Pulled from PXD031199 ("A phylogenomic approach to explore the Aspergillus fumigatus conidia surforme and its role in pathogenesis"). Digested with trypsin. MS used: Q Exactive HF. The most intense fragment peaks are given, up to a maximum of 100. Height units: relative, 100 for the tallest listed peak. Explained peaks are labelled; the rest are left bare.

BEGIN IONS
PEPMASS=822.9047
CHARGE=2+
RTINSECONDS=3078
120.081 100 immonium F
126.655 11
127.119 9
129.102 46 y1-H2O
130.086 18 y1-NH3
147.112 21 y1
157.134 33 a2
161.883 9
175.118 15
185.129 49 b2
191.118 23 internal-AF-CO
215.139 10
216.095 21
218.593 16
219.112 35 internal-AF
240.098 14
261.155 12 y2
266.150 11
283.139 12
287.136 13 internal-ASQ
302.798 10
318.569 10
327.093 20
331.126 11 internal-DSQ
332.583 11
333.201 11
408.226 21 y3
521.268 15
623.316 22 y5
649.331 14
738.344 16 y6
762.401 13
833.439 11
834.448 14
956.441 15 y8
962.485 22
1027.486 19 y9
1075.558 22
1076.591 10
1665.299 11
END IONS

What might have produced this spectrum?
IAFASQAAFDSQFNK
Chance of being right: 99%

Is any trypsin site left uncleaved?
The peptide contains none.

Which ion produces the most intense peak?
The identity of the m/z 120.081 peak is immonium F: the immonium ion of phenylalanine.

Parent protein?
Histone H1 (IFM46972_01954, A0A8H3N7C8, Aspergillus udagawae), residues 53 to 67 (other genes whose proteins hold it: 5).

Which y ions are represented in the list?
y1, y2, y3, y5, y6, y8 and y9.